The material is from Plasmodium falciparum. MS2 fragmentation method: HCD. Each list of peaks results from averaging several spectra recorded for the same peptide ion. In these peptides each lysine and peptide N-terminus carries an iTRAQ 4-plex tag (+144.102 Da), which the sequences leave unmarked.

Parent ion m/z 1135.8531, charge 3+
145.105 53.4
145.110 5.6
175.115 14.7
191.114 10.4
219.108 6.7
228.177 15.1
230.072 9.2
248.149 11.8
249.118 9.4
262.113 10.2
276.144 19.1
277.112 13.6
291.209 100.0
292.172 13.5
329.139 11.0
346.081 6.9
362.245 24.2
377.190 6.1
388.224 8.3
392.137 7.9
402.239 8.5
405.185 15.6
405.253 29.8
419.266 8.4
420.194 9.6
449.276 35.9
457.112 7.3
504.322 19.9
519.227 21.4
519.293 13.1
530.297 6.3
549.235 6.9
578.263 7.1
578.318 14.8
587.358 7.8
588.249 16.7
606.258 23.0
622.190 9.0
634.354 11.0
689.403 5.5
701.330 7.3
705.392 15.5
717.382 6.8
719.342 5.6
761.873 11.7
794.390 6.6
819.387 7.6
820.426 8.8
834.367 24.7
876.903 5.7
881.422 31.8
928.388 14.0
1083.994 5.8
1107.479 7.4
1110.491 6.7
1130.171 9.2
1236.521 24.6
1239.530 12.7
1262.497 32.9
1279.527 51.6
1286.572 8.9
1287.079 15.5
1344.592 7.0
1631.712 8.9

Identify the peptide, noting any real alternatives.
  MENSIDSELKDSEREDENDSSEESAK 0.99

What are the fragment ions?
{"291.21": "y1", "362.25": "y2", "449.28": "y3", "578.32": "y4", "794.39": "y6", "881.42": "y7", "1110.49": "y9", "1239.53": "y10", "928.39": "y15++", "1286.57": "y20++", "276.14": "b1", "405.19": "b2", "519.23": "b3", "606.26": "b4", "719.34": "b5", "834.37": "b6", "819.39": "b12++", "1083.99": "b16++", "588.25": "b4-H2O", "701.33": "b5-H2O", "248.15": "a1", "377.19": "a2", "578.26": "a4", "1130.17": "parent-NH3+++", "230.07": "int. ND", "388.22": "int. KD", "145.11": "whole tag", "1287.08": "y20++ isotope"}